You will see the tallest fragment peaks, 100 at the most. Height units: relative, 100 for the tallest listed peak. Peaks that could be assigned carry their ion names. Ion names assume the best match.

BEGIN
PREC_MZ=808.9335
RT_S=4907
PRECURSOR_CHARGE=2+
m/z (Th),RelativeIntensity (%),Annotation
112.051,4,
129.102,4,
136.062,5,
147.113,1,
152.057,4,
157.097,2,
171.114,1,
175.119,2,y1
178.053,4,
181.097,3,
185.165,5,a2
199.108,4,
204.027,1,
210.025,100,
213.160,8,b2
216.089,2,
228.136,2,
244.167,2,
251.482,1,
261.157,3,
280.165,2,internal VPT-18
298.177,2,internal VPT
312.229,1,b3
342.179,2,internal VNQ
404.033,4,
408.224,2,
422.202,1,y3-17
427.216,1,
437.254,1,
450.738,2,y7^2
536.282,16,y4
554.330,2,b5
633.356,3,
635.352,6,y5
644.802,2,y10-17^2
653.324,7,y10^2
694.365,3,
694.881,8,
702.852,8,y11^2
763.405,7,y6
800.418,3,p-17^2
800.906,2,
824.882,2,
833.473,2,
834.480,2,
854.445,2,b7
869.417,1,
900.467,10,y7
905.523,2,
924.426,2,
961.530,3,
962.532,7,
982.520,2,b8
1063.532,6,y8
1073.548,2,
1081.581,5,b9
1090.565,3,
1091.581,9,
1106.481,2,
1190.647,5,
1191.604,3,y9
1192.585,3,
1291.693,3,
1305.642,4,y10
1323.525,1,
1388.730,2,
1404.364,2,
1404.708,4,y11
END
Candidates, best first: {"VIVNQYHQVPTYR": "high"}
Elemental formula: C74H113N21O20; Matched intensity: 34%; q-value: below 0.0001; Observed mass: 1615.852 Da
Further peaks fit a co-eluting peptide: VGAPTVEGATVTATVNK (2+), giving y1 at 147.113, b2 at 157.097, b3 at 228.136, y2 at 261.157, y6 at 633.356, y8 at 833.473, y10 at 961.530

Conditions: The material is from Staphylococcus aureus. Experimental condition: material: cytoplasmic proteins; method: label-free nanoLC-MS/MS. Proteolysis was carried out with trypsin.